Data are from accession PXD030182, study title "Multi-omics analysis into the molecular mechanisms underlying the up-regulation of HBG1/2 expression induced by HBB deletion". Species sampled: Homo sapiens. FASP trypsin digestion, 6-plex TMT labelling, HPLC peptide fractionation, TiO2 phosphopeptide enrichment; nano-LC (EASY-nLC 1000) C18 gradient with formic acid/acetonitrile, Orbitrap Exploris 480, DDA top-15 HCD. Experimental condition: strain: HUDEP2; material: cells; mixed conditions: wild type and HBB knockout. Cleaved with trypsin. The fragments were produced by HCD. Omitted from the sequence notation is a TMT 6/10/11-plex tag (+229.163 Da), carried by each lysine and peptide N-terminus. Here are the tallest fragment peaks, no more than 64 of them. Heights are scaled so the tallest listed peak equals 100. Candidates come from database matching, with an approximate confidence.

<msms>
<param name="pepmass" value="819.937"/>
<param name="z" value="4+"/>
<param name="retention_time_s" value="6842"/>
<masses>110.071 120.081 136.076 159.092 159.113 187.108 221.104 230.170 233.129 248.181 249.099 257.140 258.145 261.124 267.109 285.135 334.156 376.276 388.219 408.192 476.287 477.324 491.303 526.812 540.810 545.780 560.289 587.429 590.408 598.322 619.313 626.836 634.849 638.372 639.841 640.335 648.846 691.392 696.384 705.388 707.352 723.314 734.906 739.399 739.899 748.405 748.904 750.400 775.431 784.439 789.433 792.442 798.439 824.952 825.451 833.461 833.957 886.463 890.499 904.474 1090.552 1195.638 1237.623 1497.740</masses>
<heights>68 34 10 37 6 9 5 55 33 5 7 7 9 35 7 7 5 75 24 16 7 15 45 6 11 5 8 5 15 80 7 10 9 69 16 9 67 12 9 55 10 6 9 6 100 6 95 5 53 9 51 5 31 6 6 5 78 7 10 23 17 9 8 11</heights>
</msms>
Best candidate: KYSNEDTLSVALPYFWEHFDK, 0.99
Bond coverage: 17 of 20
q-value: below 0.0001
Source protein: Elongation factor 1-gamma (EEF1G, P26641)
Species: Homo sapiens
Order not shown by the fragments: Y2-N4, P13-Y14
What each peak is:
- y(1) +K, 376.276
- y(2) +D, 491.303
- y(3) +F, 638.372
- y(4) +H, 775.431
- y(4)^2, 388.219
- y(5) +E, 904.474
- y(6) +W, 1090.552
- y(6)^2, 545.780
- y(7) +F, 1237.623
- y(7)^2, 619.313
- y(9) +PY, 1497.740
- b(1) +K, 587.429
- b(4)^2 +YSN, 476.287
- b(5)^2 +E, 540.810
- b(6) +D, 1195.638
- b(6)^2, 598.322
- b(7)^2 +T, 648.846
- b(8)^2 +L, 705.388
- b(9)^2 +S, 748.904
- b(10)^2 +V, 798.439
- b(11)^2 +A, 833.957
- b(12)^2 +L, 890.499
- y(5)-18, 886.463
- b(7)-18^2, 639.841
- b(7)-17^2, 640.335
- b(8)-18^2, 696.384
- b(9)-18^2, 739.899
- b(10)-18^2, 789.433
- b(11)-18^2, 824.952
- b(11)-17^2, 825.451
- int. SV-28, 159.113
- int. SV, 187.108
- int. PY-28, 233.129
- int. EH-18, 249.099
- int. HF-28, 257.140
- int. SVA, 258.145
- int. PY, 261.124
- int. EH, 267.109
- int. HF, 285.135
- int. FW, 334.156
- int. PYF, 408.192
- int. PYFWE, 723.314
- H immonium, 110.071
- F immonium, 120.081
- Y immonium, 136.076
- W immonium, 159.092
- tag ion, 230.170